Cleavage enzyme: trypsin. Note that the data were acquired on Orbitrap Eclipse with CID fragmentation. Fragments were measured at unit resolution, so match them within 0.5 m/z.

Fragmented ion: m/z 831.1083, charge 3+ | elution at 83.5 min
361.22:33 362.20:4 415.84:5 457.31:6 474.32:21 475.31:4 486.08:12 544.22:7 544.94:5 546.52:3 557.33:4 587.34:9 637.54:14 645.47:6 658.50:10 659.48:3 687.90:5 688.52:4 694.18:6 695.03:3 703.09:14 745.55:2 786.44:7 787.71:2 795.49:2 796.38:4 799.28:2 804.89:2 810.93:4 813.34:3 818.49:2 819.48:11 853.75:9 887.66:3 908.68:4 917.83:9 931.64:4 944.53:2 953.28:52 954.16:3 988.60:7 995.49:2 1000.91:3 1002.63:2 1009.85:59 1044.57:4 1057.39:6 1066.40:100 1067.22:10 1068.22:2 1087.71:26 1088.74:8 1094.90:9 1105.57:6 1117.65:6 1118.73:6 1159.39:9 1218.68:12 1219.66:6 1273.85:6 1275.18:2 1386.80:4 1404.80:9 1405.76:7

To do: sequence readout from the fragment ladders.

The precursor m/z of 831.1083 at charge 3+ translates to a neutral mass of 2490.303 Da.

Stepping through the y ions from the C-terminus, beginning from water plus a proton (19.018):
y 361.22: +342.20 = a gap that may be R + W (this step gives no order)
y 474.32: +113.10 = L/I
y 587.34: +113.02 = L/I
y 658.50: +71.16 = A
y 786.44: +127.94 = Q
y 887.66: +101.22 = T
y 1002.63: +114.97 = D
y 1117.65: +115.02 = D
y 1218.68: +101.03 = T
y 1404.80: +186.12 = W
Last y ion to MH+: 1086.51 = an unassigned stretch

b fragments, read from the N-terminus, starting with one proton (1.007):
b2 546.52: +545.51 = a gap that may be L/I + Q, after taking off the terminal +304.21 (this step gives no order)
b3 645.47: +98.95 = V
b 931.64: +286.17 = an unassigned stretch
b 988.60: +56.96 = G
b 1087.71: +99.11 = V
b 1273.85: +186.14 = W

Reading, N- to C-terminus: (545.51 Da)V(286.17 Da)GVWTDDTQALL(342.20 Da) (unresolved stretches are given as masses). Read L as L or I.

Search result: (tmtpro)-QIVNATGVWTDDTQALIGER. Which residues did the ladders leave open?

545.51 = (tmtpro)-QI (calculated 545.350)
286.17 = NAT (calculated 286.128)
342.20 = GER (calculated 342.165)
The peptide's calculated mass is 2490.304 Da.

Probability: 0.99
Peak identities:
| m/z | ion |
|---|---|
| 361.22 | y3 |
| 362.20 | y3 13C |
| 457.31 | y4-NH3 |
| 474.32 | y4 |
| 475.31 | y4 13C |
| 546.52 | b2 |
| 587.34 | y5 |
| 637.54 | b9^2+ |
| 645.47 | b3 |
| 658.50 | y6 |
| 659.48 | y6 13C |
| 687.90 | b10^2+ |
| 703.09 | y12^2+ |
| 745.55 | b11^2+ |
| 786.44 | y7 |
| 853.75 | b13^2+ |
| 887.66 | y8 |
| 917.83 | b14^2+ |
| 931.64 | b6 |
| 953.28 | b15^2+ |
| 988.60 | b7 |
| 1002.63 | y9 |
| 1009.85 | b16^2+ |
| 1066.40 | b17^2+ |
| 1087.71 | b8 |
| 1088.74 | b8 13C |
| 1094.90 | b18^2+ |
| 1117.65 | y10 |
| 1118.73 | y10 13C |
| 1159.39 | b19^2+ |
| 1218.68 | y11 |
| 1219.66 | y11 13C |
| 1273.85 | b9 |
| 1404.80 | y12 |
| 1405.76 | y12 13C |